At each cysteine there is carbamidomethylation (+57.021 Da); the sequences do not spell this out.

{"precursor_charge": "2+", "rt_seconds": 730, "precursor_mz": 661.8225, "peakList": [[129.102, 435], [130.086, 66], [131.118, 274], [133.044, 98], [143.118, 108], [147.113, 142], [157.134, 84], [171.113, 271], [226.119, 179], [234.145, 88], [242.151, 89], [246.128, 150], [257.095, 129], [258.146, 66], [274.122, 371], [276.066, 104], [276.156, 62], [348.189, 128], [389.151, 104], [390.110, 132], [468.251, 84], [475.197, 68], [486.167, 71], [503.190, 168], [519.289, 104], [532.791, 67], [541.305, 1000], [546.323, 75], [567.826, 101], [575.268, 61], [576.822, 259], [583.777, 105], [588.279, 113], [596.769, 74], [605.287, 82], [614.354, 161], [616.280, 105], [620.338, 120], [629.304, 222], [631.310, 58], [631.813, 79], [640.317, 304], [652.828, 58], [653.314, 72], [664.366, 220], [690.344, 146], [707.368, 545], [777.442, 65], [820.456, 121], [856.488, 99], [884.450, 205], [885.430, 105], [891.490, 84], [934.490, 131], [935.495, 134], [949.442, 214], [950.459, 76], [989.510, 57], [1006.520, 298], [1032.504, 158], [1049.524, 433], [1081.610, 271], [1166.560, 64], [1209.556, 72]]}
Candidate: LCDNLSTK[+43.0058]NSK (90%)
PTMs: carbamylation on K8; Formula: C52H91N17O21S; Monoisotopic mass: 1321.6296 Da; Backbone bonds with an ion: 10 of 10; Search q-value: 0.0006; Precursor neutral mass: 1321.630 Da
Labelled peaks: y1-H2O at 129.102, y1-NH3 at 130.086, Imm-C(cam) at 133.044, y1 at 147.113, y2 at 234.145, a2 at 246.128, b2 at 274.122, y3 at 348.189, b3 at 389.151, internal CDN at 390.110, a4 at 475.197, b4-NH3 at 486.167, b4 at 503.190, y4 at 519.289, a5 at 588.279, y10-NH3(2+) at 596.769, y10(2+) at 605.287, b5 at 616.280, y5 at 620.338, precursor-NH3(2+) at 653.314, y6-NH3 at 690.344, y6 at 707.368, y7 at 820.456, y8 at 934.490, y8 isotope at 935.495, y9-NH3 at 1032.504, y9 at 1049.524, y10 at 1209.556

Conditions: Sample organism: Homo sapiens. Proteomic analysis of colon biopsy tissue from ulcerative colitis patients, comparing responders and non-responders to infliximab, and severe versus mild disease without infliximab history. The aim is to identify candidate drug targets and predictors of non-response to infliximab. Proteins were subjected to digestion with trypsin. Setup: Orbitrap Exploris 480, HCD.